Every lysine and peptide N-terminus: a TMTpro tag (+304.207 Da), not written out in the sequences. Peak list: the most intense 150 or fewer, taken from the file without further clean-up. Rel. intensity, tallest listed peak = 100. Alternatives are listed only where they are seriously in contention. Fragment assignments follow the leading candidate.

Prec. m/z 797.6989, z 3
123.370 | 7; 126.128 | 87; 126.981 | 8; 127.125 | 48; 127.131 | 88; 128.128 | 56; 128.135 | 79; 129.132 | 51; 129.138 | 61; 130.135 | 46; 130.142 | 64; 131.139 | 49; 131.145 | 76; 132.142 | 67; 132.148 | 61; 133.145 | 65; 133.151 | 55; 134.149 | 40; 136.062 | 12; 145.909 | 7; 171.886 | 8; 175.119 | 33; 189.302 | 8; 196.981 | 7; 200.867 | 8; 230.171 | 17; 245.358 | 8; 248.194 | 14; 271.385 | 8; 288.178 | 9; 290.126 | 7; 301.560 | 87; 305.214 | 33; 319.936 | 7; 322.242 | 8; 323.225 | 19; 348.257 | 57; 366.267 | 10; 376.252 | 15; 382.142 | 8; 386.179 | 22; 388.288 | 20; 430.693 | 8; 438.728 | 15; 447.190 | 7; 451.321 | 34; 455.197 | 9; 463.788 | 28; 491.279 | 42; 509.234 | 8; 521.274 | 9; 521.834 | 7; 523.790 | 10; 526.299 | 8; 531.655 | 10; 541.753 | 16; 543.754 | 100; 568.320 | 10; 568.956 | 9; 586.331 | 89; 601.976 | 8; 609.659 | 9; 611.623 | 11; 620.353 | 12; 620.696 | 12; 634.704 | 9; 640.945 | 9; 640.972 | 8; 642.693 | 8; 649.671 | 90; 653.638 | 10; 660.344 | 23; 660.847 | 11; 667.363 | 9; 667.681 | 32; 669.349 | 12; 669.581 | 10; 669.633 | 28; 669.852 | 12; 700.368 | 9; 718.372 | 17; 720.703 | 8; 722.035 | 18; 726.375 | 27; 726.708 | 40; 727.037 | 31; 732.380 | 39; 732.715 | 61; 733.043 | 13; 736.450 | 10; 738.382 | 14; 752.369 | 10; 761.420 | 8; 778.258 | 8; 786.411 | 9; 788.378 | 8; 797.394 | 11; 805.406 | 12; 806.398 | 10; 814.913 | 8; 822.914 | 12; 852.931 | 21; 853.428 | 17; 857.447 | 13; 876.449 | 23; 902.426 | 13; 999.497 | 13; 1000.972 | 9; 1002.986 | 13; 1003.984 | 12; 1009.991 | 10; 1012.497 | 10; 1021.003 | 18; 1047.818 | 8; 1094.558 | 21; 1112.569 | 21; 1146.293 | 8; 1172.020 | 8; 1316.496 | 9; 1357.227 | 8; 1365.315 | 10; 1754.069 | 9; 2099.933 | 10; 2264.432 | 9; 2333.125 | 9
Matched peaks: 126.128 [reporter], 127.125 [reporter], 127.131 [reporter], 128.128 [reporter], 128.135 [reporter], 129.132 [reporter], 129.138 [reporter], 130.135 [reporter], 130.142 [reporter], 131.139 [reporter], 131.145 [reporter], 132.142 [reporter], 132.148 [reporter], 133.145 [reporter], 133.151 [reporter], 134.149 [reporter], 175.119 [y1], 305.214 [tag ion], 348.257 [a1], 376.252 [b1], 438.728 [b6++], 491.279 [b2], 568.320 [y6-H2O], 586.331 [y6], 761.420 [b5], 786.411 [y8], 857.447 [y9], 876.449 [b6], 1094.558 [y12-H3PO4]
Top candidate: ADGGRDS[+79.9663]RPAS[+79.9663]AAEPGGSLR
Match probability: 0.90
Formula: C84[13C]7H154N30[15N]2O39P2
Theoretical neutral mass: 2390.0702 Da
Intensity explained: 48%
Cleavages seen: 8 of 19
Organism: Mus musculus
Observed mass: 2390.075 Da
Order taken from the database: G3-R5, S7-S11, A13-E14, P15-L19

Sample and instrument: In terms of species, the sample is from Mus musculus. Recorded for this sample: material: brain. Protein digestion was performed with trypsin. Spectra from Q Exactive HF, fragmentation method HCD.